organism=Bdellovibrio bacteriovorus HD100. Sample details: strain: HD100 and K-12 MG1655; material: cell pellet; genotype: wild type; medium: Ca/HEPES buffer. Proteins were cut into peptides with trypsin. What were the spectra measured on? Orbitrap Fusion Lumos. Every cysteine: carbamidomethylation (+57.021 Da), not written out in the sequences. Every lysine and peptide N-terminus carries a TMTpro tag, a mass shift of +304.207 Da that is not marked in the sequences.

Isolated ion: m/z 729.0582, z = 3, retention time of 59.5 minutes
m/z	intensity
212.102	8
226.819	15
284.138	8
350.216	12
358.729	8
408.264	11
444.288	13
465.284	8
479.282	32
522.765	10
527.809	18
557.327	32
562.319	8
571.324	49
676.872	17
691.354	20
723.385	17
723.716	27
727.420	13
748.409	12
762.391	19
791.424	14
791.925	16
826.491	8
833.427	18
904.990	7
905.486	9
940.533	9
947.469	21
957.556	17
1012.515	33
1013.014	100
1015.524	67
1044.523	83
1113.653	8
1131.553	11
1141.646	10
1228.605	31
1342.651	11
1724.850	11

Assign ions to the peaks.
1044.523 -> y10, 571.324 -> b7^2, 479.282 -> b5^2, 1228.605 -> y12, 723.716 -> precursor-NH3^3 isotope, 947.469 -> y9, 691.354 -> y6, 762.391 -> y7, 527.809 -> b6^2, 833.427 -> y8, 723.385 -> precursor-NH3^3, 676.872 -> b9^2, 957.556 -> b5, 791.925 -> b12^2 isotope, 791.424 -> b12^2, 727.420 -> b3-NH3, 1724.850 -> y16, 1131.553 -> y11, 1342.651 -> y13, 522.765 -> y10^2, 1141.646 -> b7, 905.486 -> b14^2 isotope, 940.533 -> b5-NH3, 212.102 -> internal NP, 284.138 -> internal PW, 826.491 -> b4-NH3, 1113.653 -> a7, 562.319 -> b7-H2O^2, 904.990 -> b14^2

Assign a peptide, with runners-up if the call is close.
RPWVNPSPNAASLNMAR, 99%

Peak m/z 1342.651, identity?
m/z 1342.651 is y13: the last 13 residues (NPSPNAASLNMAR), charge 1+.

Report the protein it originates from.
Putative membrane protein (Bd0152, Q6MRD6), residues 213 to 229.